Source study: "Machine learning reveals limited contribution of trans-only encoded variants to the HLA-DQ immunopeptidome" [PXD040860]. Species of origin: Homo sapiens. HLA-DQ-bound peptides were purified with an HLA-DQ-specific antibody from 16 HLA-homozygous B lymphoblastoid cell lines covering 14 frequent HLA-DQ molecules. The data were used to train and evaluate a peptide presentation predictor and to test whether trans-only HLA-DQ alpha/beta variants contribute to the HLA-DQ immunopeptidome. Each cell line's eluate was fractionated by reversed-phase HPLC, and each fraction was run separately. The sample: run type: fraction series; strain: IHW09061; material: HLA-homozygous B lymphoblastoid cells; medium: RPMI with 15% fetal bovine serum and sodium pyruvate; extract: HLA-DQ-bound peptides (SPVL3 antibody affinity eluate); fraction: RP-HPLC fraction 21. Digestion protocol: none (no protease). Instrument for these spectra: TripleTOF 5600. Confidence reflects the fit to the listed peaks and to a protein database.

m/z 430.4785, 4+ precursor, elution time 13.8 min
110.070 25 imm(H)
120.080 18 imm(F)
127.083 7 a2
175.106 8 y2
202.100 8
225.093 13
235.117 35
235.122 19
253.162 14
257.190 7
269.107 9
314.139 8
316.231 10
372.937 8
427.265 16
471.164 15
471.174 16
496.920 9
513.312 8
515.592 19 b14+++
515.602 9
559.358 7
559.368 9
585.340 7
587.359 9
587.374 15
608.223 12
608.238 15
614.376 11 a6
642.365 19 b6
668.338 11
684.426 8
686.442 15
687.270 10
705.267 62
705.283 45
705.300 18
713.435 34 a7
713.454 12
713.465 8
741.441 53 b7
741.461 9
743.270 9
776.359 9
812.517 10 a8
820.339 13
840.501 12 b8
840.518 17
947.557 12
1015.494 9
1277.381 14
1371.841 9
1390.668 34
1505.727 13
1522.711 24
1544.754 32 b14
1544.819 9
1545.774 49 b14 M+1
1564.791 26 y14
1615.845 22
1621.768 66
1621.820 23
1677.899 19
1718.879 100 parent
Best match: GPIRAFVVPHSHMDVG - 90%
Modifications: none
Formula: C77H119N23O20S
Calculated mass: 1717.8722 Da
Explained intensity: 35%
Bond coverage: 5 of 15
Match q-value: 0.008
Protein: Epididymis-specific alpha-mannosidase (MAN2B2, Q9Y2E5)
Position in protein: 25-40
Neutral mass: 1717.885 Da